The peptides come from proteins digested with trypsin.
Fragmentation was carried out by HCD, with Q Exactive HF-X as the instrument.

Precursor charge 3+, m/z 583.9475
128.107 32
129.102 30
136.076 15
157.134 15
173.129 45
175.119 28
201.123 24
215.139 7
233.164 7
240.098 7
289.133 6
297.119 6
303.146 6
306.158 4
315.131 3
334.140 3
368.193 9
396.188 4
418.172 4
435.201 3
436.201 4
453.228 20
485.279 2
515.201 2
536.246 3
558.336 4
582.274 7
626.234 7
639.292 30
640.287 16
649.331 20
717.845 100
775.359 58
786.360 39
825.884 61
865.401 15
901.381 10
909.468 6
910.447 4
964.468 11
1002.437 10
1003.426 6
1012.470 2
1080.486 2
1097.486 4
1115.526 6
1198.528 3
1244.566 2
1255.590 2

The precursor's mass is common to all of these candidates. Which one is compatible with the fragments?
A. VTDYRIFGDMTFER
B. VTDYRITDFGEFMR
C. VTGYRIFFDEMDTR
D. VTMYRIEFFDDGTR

B. b and y ion matches: 7 for A, 14 for B, 4 for C and 5 for D.

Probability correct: 99%
Ions assigned:
imm Y 136.076
a2 173.129
y1 175.119
b2 201.123
int(IT) 215.139
y2-NH3 289.133
y2 306.158
int(FGE) 334.140
int(DYR) 435.201
y3-NH3 436.201
y3 453.228
int(TDYR) 536.246
y4 582.274
y5 639.292
y11++ 717.845
y12++ 775.359
y6 786.360
y13++ 825.884
y7 901.381
b8 964.468
y8 1002.437
y9 1115.526